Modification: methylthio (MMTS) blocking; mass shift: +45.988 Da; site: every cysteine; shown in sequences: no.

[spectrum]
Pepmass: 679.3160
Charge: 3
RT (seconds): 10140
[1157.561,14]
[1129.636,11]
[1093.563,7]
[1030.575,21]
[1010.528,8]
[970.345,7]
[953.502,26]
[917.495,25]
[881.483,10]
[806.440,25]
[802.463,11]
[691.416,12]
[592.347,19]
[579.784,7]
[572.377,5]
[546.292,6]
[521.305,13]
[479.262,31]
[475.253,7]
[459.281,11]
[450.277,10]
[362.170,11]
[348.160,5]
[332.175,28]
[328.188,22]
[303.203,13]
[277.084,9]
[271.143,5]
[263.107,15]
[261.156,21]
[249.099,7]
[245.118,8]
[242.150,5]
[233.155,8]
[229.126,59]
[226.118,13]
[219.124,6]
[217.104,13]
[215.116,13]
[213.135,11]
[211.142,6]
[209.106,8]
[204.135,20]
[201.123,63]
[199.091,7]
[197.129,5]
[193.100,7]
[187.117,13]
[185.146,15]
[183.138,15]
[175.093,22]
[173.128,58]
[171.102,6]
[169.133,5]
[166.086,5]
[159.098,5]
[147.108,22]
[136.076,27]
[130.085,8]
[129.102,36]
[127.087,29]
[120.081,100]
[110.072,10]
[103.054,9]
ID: AMGYSEDDTLFDVLFANK
Assignment confidence: 90%
Not ruled out: -
Modified residues: none
Error: +0.8 ppm
Backbone bonds with an ion: 7 of 17
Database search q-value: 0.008
Protein match: Periplasmic nitrate reductase (napA, A8FLJ3)
Position in protein: 639-656
Measured neutral mass: 2034.926 Da
Order not fixed by the main ion series: A1-T9, F15-A16, N17-K18
Labelled peaks: {"120.081": "immonium F", "129.102": "y1-H2O", "130.085": "y1-NH3", "136.076": "immonium Y", "175.093": "a2", "261.156": "y2", "328.188": "int DVL", "362.170": "int FDV", "475.253": "int LFDV", "479.262": "y4", "592.347": "y5", "691.416": "y6", "806.440": "y7", "953.502": "y8", "970.345": "b9"}

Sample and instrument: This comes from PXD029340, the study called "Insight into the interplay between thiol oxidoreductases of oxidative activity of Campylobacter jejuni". This one is from Campylobacter jejuni subsp. jejuni 81116. Sample conditions: strain: 81116; genome: CP000814; material: cells; extract: periplasmic proteins (osmotic shock, TCA precipitation); medium: BHI with 5% fetal bovine serum; time: 16-18 h; setting: microaerobic, 37 °C. For digestion, trypsin was used. What were the spectra measured on? Q Exactive.